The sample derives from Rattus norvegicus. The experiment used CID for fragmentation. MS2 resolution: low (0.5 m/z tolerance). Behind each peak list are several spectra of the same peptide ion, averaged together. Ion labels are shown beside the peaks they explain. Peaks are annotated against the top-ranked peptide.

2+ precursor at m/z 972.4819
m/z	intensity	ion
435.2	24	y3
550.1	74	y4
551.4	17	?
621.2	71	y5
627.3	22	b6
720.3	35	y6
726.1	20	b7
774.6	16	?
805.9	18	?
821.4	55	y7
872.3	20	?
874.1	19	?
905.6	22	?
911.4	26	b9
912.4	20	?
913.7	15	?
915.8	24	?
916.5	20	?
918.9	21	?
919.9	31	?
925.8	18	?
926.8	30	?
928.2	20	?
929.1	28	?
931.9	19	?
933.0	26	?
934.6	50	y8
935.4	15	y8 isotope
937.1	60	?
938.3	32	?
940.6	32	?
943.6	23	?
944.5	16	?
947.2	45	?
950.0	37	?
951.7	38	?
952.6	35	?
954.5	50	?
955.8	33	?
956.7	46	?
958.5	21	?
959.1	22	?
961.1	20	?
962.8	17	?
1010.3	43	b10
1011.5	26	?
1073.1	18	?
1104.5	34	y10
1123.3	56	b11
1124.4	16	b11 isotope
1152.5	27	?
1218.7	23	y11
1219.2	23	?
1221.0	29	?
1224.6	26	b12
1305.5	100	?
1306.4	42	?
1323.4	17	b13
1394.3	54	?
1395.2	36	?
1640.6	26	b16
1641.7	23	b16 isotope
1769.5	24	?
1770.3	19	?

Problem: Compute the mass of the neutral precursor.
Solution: Neutral mass: 1942.949 Da; formula: (m/z − 1.00728) × 2.

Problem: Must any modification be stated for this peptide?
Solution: Yes; cyclisation to pyroglutamate on Q1.

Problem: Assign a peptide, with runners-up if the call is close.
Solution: Q(pyro)MAEIAVNAVLTVADMER, confident